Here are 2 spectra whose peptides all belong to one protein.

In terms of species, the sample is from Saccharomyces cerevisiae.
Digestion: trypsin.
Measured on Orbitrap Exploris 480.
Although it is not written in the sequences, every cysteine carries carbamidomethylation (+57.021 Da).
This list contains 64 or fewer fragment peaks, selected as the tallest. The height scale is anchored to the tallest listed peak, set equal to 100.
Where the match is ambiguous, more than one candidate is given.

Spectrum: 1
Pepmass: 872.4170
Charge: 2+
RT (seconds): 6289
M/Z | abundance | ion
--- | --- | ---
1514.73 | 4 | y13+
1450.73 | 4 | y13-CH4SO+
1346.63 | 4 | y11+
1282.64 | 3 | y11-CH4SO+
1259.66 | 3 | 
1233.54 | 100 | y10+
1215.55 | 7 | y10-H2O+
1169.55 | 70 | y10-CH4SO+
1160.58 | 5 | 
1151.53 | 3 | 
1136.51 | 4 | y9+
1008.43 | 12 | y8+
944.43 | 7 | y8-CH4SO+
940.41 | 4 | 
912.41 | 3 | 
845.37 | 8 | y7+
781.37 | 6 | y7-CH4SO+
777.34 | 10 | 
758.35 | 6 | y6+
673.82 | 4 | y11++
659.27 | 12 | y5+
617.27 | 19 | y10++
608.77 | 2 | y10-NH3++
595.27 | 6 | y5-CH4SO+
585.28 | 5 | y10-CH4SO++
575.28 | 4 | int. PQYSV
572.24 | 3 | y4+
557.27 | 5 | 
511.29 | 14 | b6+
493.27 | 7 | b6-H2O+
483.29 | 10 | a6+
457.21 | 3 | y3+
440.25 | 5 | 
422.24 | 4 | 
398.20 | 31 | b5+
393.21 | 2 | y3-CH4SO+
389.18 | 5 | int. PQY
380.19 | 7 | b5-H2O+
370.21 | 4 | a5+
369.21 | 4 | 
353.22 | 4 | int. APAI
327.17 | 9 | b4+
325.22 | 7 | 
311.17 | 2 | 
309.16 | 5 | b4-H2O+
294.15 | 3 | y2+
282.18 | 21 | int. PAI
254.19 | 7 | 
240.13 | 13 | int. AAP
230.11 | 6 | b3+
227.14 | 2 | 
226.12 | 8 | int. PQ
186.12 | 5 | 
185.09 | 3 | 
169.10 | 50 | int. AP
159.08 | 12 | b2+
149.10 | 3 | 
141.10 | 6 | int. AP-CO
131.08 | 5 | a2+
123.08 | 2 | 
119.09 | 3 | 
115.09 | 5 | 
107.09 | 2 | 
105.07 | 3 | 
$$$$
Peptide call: SAAPAIPQYSVSDYM[+15.9949]K [firm]

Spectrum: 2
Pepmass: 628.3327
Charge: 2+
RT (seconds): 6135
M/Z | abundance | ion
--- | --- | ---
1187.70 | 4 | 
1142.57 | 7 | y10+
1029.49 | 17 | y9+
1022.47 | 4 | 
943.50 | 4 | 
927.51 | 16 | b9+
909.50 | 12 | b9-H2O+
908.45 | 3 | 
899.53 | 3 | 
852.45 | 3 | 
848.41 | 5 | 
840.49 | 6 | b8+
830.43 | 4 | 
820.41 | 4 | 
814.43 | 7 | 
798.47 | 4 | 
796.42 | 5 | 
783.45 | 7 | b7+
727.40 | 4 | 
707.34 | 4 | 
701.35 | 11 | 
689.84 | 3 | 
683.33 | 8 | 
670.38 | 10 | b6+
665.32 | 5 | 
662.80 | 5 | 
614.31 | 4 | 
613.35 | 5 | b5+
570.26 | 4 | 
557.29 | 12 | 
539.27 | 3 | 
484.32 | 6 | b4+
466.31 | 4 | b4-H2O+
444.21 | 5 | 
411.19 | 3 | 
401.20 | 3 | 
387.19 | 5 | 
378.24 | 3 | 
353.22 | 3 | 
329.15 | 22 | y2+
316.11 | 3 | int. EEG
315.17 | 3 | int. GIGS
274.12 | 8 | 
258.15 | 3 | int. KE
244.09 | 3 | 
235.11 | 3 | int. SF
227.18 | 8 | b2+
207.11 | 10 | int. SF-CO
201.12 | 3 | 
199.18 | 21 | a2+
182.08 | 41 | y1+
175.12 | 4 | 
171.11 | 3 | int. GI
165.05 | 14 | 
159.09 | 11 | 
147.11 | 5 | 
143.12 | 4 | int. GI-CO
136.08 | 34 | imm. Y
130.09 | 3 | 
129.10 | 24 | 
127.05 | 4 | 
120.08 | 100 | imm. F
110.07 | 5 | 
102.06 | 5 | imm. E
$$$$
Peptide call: ILKEEGIGSFY [firm]

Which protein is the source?
Mitochondrial phosphate carrier protein (MIR1, P23641).

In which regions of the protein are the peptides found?
SAAPAIPQYSVSDYMK (4-19), ILKEEGIGSFY (160-170).

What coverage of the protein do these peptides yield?
27 of 311 residues, which is 9%.